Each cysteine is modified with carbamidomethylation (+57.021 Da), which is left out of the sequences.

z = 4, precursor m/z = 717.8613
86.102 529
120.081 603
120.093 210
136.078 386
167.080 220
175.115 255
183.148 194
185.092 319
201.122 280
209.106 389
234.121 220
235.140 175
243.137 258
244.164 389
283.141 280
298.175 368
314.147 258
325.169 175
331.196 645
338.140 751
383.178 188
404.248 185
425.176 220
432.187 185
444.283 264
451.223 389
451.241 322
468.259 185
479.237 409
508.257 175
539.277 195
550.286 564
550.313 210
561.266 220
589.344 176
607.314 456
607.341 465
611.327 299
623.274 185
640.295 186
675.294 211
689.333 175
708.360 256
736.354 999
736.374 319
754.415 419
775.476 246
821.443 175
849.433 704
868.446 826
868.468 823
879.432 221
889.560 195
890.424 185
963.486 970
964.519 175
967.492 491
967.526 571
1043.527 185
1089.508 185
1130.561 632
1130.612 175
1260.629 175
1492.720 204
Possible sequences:
* AHELVGEINPLSPSFFYVNFYLSPK [leaning]
* AHEIVGEINPLSPSFFYVNFYLSPK [doubtful]
Annotated peaks under the best match: {"b7": 736.354, "b9": 963.486, "y7": 868.446, "b3": 338.140, "b8": 849.433, "y3": 331.196, "y9": 1130.561, "imm. F": 120.081, "y8": 967.526, "b5": 550.286, "y5": 607.341, "b6": 607.314, "y6": 754.415, "b2": 209.106, "y2": 244.164, "b4": 451.223, "imm. Y": 136.078, "PLS internal": 298.175, "SP internal": 185.092, "LS internal": 201.122, "y4": 444.283, "a7": 708.360, "SP-H2O internal": 167.080, "b10-NH3": 1043.527, "y5-H2O": 589.344, "a8": 821.443, "y10-NH3": 1260.629}

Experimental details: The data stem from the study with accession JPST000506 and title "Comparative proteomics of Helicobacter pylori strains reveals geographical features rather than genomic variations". The sample was digested using trypsin.